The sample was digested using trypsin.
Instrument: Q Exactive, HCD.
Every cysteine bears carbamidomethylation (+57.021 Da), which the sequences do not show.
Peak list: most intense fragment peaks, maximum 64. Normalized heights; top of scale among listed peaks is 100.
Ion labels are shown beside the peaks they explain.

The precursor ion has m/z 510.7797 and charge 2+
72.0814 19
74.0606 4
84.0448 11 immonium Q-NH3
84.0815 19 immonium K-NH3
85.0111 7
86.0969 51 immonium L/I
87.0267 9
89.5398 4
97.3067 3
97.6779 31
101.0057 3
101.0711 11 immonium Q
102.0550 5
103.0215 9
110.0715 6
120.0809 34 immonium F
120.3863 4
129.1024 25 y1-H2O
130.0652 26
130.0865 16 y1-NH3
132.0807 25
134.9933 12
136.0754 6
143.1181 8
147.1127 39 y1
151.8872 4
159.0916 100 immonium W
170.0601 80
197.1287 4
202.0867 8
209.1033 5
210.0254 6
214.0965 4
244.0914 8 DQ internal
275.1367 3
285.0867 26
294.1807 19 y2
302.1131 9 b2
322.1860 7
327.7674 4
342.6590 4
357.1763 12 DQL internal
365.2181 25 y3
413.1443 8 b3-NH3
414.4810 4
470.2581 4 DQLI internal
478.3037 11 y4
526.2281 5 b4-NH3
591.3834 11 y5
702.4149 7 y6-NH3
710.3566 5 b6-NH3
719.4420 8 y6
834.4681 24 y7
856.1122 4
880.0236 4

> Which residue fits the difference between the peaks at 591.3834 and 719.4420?
Spacing 128.0586 -> glutamine (Q), residue mass 128.0586.

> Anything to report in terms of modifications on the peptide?
No, there is none to report.

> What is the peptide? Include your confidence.
1) WDQLIAFK (99%)